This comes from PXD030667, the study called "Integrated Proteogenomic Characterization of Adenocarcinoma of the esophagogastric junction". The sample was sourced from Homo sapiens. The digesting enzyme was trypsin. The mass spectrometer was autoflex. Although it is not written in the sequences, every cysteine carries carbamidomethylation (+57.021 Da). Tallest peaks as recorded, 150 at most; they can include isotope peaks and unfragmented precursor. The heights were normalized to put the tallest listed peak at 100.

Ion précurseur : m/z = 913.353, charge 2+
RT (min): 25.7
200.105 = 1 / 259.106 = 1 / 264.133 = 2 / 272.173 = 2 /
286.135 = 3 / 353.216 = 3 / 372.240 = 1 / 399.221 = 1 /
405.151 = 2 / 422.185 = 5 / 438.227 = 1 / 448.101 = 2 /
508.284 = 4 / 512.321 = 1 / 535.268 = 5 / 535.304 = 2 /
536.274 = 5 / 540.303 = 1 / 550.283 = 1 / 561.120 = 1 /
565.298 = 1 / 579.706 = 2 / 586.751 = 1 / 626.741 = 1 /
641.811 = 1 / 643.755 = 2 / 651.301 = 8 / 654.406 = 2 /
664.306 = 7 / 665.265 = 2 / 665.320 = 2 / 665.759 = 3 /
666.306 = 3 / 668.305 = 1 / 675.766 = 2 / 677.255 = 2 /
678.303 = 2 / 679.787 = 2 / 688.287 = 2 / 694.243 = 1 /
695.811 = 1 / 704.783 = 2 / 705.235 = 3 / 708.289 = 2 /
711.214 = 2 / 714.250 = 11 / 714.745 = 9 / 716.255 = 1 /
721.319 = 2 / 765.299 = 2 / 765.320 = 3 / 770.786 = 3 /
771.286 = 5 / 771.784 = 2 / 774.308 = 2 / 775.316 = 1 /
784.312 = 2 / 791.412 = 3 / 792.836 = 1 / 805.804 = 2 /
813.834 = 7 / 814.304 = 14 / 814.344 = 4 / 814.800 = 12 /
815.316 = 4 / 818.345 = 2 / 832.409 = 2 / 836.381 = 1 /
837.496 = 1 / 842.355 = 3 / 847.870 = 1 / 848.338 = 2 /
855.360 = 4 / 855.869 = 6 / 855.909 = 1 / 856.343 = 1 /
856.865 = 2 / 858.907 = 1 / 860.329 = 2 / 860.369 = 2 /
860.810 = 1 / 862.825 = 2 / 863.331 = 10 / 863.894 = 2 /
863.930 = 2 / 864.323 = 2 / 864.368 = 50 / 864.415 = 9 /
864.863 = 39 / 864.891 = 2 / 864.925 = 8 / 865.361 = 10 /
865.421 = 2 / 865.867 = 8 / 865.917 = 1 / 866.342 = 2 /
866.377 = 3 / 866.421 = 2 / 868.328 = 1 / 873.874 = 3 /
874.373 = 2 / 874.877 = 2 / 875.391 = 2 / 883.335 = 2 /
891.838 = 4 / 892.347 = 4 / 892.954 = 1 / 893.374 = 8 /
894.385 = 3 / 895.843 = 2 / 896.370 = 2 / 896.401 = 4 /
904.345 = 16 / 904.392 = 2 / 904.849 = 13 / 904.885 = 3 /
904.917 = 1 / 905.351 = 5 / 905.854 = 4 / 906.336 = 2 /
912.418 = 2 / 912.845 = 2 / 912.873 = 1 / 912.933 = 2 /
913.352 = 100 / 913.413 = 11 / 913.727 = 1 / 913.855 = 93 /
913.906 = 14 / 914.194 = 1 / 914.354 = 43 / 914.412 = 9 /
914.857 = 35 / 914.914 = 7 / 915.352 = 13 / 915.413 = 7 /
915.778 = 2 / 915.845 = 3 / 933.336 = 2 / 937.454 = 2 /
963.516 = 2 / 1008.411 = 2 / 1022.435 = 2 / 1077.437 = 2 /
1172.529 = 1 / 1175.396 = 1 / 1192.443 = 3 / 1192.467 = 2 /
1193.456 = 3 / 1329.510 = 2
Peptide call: TPSLHDS[Phospho]DNDELSCR
ID confidence: 99%
Monoisotopic mass: 1824.6986 Da
Bond coverage: 11 of 14
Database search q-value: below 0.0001
Protein match: Enhancer of polycomb homolog 1 (EPC1, Q9H2F5)
Location: 533-547
Measured neutral mass: 1824.691 Da
Order not shown by the fragments: N9-D10, S13-R15
Labelled peaks: y3 422.19, y4 535.27, y5 664.31, y7 893.37, y8 1008.41, y9 1175.40, y11 2+ 714.25, y12 2+ 770.79, y13 2+ 814.30, y14 2+ 862.83, b3 286.14, b4 399.22, b5 536.27, b6 651.30, b8 933.34, y3-NH3 405.15, y9-H3PO4 1077.44, y10-H3PO4 1192.44, y11-H3PO4 1329.51, y11-H3PO4 2+ 665.27, y11-H2O 2+ 705.24, y13-H3PO4 2+ 765.32, y13-NH3 2+ 805.80, y14-H3PO4 2+ 813.83, b11-H3PO4 1193.46, b12-NH3 2+ 694.24, a5 508.28, precursor-H3PO4 2+ 864.37, precursor-H2O 2+ 904.35, precursor 2+ 913.35, y11 2+ M+1 714.75, y12 2+ M+1 771.29, y12 2+ M+2 771.78, y13 2+ M+1 814.80, precursor-H3PO4 2+ M+1 864.86, precursor-H3PO4 2+ M+2 865.36, precursor-H3PO4 2+ M+3 865.87, precursor-H2O 2+ M+1 904.85, precursor-H2O 2+ M+2 905.35, precursor-H2O 2+ M+3 905.85, precursor 2+ M+1 913.86, precursor 2+ M+2 914.35, precursor 2+ M+3 914.86